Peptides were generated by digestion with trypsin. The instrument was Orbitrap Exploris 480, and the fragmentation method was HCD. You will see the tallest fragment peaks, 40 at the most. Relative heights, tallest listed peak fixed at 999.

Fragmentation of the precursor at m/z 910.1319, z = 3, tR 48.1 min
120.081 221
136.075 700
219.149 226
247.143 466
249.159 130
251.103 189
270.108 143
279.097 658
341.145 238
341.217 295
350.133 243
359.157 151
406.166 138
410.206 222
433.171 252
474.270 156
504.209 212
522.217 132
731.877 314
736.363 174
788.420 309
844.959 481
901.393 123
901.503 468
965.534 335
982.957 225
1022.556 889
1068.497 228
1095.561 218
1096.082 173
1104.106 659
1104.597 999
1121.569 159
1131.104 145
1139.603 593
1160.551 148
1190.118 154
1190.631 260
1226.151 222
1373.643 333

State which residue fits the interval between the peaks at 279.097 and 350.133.
Difference 71.036, in line with alanine (A) (residue mass 71.037).

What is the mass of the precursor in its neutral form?
First m/z − 1.00728, then × 3: 2727.374 Da.

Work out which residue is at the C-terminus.
Lysine (K).

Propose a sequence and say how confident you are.
YDATAYNQIILNARPQGVNNNGPPK (99%)

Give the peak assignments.
136.08 immonium Y
251.10 a2
279.10 b2
341.22 y3
350.13 b3
359.16 int(DATA)
433.17 b4-H2O
504.21 b5-H2O
522.22 b5
731.88 y14++
788.42 y15++
844.96 y16++
901.50 y17++
965.53 y18++
1022.56 y19++
1121.57 y11
1139.60 y21++
1190.12 y22++